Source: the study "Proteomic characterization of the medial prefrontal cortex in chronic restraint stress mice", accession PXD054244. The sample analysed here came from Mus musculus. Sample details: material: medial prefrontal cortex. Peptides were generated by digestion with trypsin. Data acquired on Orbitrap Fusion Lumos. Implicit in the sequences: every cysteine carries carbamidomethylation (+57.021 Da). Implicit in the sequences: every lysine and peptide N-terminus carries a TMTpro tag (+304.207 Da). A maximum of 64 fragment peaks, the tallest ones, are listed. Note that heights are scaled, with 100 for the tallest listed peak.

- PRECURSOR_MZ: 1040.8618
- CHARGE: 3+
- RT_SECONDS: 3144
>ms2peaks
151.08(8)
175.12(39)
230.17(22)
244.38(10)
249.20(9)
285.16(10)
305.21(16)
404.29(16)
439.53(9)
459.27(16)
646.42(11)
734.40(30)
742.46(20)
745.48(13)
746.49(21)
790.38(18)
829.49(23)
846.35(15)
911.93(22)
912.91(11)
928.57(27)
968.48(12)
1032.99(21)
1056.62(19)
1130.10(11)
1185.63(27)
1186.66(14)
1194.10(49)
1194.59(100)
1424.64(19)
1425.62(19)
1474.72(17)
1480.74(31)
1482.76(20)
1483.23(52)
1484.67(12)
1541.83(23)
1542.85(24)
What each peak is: 175.12 (y1 +R) | 459.27 (y4 +GNL) | 742.46 (y7 +GII) | 829.49 (y8 +S) | 928.57 (y9 +V) | 1056.62 (y10 +Q) | 1541.83 (y14) | 1194.10 (y21^2+) | 404.29 (b1 +V) | 734.40 (b4 +TND) | 790.38 (b11^2+) | 911.93 (b13^2+ +EN) | 968.48 (b14^2+ +L) | 1032.99 (b15^2+ +E) | 285.16 (int(IGN)) | 305.21 (intact tag) | 1194.59 (y21^2+ M+1) | 1542.85 (y14 M+1)
Call: VTNDARENEMDENLEQVSGIIGNLR
Confidence in the match: probable, 90%
PTMs: only the fixed ones | Theoretical neutral mass: 3119.5478 Da | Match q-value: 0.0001 | Protein match: Synaptosomal-associated protein 25 (Snap25, P60879) | Residues: 137-161 | Organism: Mus musculus | Observed mass: 3119.564 Da | Residues whose order the peaks leave open: T2-D4, A5-D11, E12-N13, G19-I21, G22-L24